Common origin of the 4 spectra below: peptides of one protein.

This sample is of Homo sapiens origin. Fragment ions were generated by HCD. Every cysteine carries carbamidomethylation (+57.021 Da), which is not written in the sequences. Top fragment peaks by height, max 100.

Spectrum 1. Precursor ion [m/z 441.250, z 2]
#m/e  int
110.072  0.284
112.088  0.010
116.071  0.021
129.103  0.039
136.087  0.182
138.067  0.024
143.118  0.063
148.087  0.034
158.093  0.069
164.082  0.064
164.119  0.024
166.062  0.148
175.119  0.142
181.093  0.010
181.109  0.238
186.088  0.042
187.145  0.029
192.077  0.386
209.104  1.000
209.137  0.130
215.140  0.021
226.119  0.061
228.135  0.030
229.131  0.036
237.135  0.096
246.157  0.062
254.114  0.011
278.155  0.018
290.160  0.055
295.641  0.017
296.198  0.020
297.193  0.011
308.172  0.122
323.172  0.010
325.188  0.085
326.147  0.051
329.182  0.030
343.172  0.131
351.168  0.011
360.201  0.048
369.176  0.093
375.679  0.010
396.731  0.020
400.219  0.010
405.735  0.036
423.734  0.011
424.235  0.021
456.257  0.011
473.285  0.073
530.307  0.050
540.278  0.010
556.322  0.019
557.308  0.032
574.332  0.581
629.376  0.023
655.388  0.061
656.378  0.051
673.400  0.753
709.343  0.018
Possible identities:
- AHVTINAR, probability 99%
Assignments: [(110.072, "imm(H)"), (112.088, "imm(R-17)"), (158.093, "y1-17"), (175.119, "y1"), (181.109, "a2"), (186.088, "int. NA"), (187.145, "int. TI-28"), (209.104, "b2"), (215.140, "int. TI"), (228.135, "int. IN"), (229.131, "y2-17"), (237.135, "int. HV"), (246.157, "y2"), (290.160, "b3-18"), (308.172, "b3"), (329.182, "int. TIN"), (343.172, "y3-17"), (360.201, "y3"), (396.731, "y7-18^2"), (400.219, "int. TINA"), (405.735, "y7^2"), (456.257, "y4-17"), (473.285, "y4"), (556.322, "y5-18"), (557.308, "y5-17"), (574.332, "y5"), (655.388, "y6-18"), (656.378, "y6-17"), (673.400, "y6")]

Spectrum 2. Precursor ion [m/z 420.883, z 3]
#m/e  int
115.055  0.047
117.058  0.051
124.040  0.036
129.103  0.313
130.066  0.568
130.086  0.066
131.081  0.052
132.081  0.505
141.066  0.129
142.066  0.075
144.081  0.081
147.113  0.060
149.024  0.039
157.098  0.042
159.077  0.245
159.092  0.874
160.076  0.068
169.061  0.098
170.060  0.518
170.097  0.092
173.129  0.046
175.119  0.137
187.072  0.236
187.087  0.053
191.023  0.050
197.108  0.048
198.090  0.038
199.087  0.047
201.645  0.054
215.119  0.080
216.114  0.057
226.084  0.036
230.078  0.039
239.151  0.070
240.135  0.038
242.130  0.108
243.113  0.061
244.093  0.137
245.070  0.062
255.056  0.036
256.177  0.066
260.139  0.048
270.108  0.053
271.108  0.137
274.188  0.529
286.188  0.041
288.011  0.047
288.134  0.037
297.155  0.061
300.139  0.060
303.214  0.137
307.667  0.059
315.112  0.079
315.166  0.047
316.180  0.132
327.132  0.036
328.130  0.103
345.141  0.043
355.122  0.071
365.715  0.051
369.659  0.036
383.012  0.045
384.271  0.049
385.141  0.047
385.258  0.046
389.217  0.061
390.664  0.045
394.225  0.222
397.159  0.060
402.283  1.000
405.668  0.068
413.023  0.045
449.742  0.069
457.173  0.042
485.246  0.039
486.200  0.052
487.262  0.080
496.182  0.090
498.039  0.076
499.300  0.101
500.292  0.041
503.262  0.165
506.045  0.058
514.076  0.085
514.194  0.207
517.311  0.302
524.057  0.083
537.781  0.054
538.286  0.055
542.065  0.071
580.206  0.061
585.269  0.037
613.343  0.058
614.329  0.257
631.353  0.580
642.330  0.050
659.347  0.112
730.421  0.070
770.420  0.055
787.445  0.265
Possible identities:
- WTGEGVNDVRK, probability 99%
Assignments: [(129.103, "y1-18"), (130.086, "y1-17"), (147.113, "y1"), (159.092, "imm(W)"), (201.645, "y3^2"), (226.084, "int. GEG-18"), (244.093, "int. GEG"), (260.139, "a2"), (286.188, "y2-17"), (288.134, "b2"), (303.214, "y2"), (307.667, "y5-17^2"), (316.180, "y5^2"), (345.141, "int. TGEG"), (365.715, "y6^2"), (384.271, "y3-18"), (385.258, "y3-17"), (394.225, "y7^2"), (402.283, "y3"), (449.742, "y8-18^2"), (485.246, "int. NDVR"), (487.262, "y9^2"), (499.300, "y4-18"), (517.311, "y4"), (537.781, "y10^2"), (538.286, "y10^2 isotope"), (613.343, "y5-18"), (614.329, "y5-17"), (631.353, "y5"), (730.421, "y6"), (770.420, "y7-17"), (787.445, "y7")]

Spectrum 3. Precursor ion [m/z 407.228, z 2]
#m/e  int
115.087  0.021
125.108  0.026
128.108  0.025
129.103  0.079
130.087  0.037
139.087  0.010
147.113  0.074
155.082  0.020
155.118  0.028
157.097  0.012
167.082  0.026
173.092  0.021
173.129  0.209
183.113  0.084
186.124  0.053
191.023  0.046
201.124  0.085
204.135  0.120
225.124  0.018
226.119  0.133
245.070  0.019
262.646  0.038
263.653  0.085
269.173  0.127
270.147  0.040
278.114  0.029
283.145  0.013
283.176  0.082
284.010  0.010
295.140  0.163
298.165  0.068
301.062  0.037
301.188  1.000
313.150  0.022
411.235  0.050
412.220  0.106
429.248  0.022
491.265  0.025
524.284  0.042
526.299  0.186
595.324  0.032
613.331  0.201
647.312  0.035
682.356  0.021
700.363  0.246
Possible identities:
- ISSPQPGK, probability 99%
Assignments: [(129.103, "y1-18"), (130.087, "y1-17"), (147.113, "y1"), (155.082, "int. PG"), (173.129, "a2"), (183.113, "b2-18"), (186.124, "y2-18"), (201.124, "b2"), (204.135, "y2"), (226.119, "int. PQ"), (263.653, "y5^2"), (270.147, "b3-18"), (283.176, "y3-18"), (295.140, "int. SPQ-18"), (298.165, "y6-18^2"), (301.188, "y3"), (313.150, "int. SPQ"), (411.235, "y4-18"), (412.220, "y4-17"), (429.248, "y4"), (526.299, "y5"), (595.324, "y6-18"), (613.331, "y6"), (682.356, "y7-18"), (700.363, "y7")]

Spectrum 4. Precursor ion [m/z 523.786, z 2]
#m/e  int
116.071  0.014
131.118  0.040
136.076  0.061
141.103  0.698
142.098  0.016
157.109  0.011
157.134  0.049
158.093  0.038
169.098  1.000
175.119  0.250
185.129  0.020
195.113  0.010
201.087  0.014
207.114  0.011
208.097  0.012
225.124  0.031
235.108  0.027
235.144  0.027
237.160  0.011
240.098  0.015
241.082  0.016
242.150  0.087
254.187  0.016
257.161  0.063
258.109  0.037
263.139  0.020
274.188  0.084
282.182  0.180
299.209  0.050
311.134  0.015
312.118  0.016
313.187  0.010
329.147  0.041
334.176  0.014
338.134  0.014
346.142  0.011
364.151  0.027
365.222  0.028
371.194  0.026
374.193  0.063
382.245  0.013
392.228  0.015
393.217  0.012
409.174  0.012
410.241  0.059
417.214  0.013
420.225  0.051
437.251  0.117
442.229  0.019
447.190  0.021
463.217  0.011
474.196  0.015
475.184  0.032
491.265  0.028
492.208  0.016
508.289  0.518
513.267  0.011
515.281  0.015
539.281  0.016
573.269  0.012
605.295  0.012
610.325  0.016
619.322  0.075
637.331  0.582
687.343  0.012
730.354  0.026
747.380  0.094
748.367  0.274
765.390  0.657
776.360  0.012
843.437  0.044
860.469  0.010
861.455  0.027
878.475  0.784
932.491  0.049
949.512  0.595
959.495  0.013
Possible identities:
- PALQEAYVR, probability 99%
Assignments: [(136.076, "imm(Y)"), (141.103, "a2"), (157.109, "y1-18"), (157.134, "int. AL-28"), (158.093, "y1-17"), (169.098, "b2"), (175.119, "y1"), (185.129, "int. AL"), (201.087, "int. EA"), (207.114, "int. AY-28"), (235.108, "int. AY"), (235.144, "int. YV-28"), (240.098, "int. QE-18"), (242.150, "int. LQ"), (254.187, "a3"), (257.161, "y2-17"), (258.109, "int. QE"), (263.139, "int. YV"), (274.188, "y2"), (282.182, "b3"), (311.134, "int. QEA-18"), (313.187, "int. ALQ"), (329.147, "int. QEA"), (334.176, "int. AYV"), (346.142, "int. EAY-18"), (364.151, "int. EAY"), (371.194, "int. LQE"), (374.193, "y6-18^2"), (382.245, "a4"), (392.228, "b4-18"), (393.217, "b4-17"), (410.241, "b4"), (420.225, "y3-17"), (437.251, "y3"), (442.229, "int. ALQE"), (463.217, "int. EAYV"), (491.265, "y4-17"), (492.208, "int. QEAY"), (508.289, "y4"), (539.281, "b5"), (610.325, "b6"), (619.322, "y5-18"), (637.331, "y5"), (747.380, "y6-18"), (748.367, "y6-17"), (765.390, "y6"), (860.469, "y7-18"), (861.455, "y7-17"), (878.475, "y7"), (932.491, "y8-17"), (949.512, "y8")]

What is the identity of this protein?
Drebrin-like protein (DBNL, Q9UJU6).

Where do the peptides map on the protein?
PALQEAYVR (10-18), WTGEGVNDVRK (84-94), AHVTINAR (111-118), ISSPQPGK (273-280).

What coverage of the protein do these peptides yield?
The peptides cover 36 of the 430 residues, i.e. 8%.